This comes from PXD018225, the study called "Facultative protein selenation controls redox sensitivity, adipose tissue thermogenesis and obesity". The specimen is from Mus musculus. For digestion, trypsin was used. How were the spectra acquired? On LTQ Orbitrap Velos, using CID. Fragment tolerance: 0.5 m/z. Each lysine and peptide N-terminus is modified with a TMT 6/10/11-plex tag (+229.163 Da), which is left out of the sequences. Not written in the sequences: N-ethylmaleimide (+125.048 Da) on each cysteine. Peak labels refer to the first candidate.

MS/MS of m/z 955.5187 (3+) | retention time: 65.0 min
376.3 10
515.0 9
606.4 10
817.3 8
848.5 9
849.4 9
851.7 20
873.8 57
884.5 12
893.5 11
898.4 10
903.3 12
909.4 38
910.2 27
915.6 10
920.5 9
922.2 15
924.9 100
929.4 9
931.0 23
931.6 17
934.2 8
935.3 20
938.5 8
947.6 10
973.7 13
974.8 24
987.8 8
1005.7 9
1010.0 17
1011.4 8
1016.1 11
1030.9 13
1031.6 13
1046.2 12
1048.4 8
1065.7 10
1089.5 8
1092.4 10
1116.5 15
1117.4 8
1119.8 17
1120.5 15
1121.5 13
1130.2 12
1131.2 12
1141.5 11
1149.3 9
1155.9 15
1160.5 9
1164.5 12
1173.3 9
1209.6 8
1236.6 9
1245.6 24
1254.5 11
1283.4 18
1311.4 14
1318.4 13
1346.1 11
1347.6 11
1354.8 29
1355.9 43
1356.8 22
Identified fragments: 376.3 y1+, 606.4 y3+, 848.5 y5+, 851.7 b10++, 873.8 y11++, 909.4 b11++, 931.0 y12++, 973.7 b12++, 1030.9 y14++, 1031.6 y7-NH3+, 1048.4 y7+, 1065.7 b14++, 1119.8 b7+, 1130.2 b15++
Peptide call: ACYLSINPQKDEALETEK, 99%
Modified residues: only the fixed ones
Chemical formula: C118[13C]12H209N26[15N]3O40S
Calculated mass: 2863.5246 Da
Error: +3.4 ppm
Intensity explained: 25%
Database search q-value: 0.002
Measured neutral mass: 2863.534 Da
Residues whose order the peaks leave open: A1-L4, S5-I6, P8-K10, T16-E17